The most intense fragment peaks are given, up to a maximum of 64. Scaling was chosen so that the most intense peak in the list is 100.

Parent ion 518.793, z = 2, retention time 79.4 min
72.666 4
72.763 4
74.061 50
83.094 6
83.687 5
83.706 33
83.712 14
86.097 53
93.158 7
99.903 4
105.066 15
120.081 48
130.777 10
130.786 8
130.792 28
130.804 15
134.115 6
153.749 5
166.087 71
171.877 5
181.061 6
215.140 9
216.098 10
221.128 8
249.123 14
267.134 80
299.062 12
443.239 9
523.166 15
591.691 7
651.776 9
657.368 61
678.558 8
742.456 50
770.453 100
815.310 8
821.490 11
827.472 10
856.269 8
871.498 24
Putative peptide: SQARTLITF, 0.99
Modified residues: none; Formula: C46H77N13O14; Bond coverage: 5 of 8; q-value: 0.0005; Source protein: Nuclear pore complex protein Nup93 (NUP93, Q8N1F7); Protein positions: 787-795; Organism: Homo sapiens; Residues whose order the peaks leave open: S1-Q2, A3-R4, T5-L6
Peak assignments:
72.666 4 unassigned
72.763 4 unassigned
74.061 50 Imm-T
83.094 6 unassigned
83.687 5 unassigned
83.706 33 unassigned
83.712 14 unassigned
86.097 53 Imm-L/I
93.158 7 unassigned
99.903 4 unassigned
105.066 15 unassigned
120.081 48 Imm-F
130.777 10 unassigned
130.786 8 unassigned
130.792 28 unassigned
130.804 15 unassigned
134.115 6 unassigned
153.749 5 unassigned
166.087 71 y1
171.877 5 unassigned
181.061 6 unassigned
215.140 9 internal-TL
216.098 10 b2
221.128 8 unassigned
249.123 14 y2-H2O
267.134 80 y2
299.062 12 unassigned
443.239 9 b4
523.166 15 unassigned
591.691 7 unassigned
651.776 9 unassigned
657.368 61 b6
678.558 8 unassigned
742.456 50 a7
770.453 100 b7
815.310 8 unassigned
821.490 11 y7
827.472 10 unassigned
856.269 8 unassigned
871.498 24 b8

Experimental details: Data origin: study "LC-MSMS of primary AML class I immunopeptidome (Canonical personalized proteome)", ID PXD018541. Sample organism: Homo sapiens. The sample: material: leukemic blasts; clinical group: acute myeloid leukemia; extract: MHC class I peptides. The peptides were analyzed without enzymatic digestion. The data come from Q Exactive HF.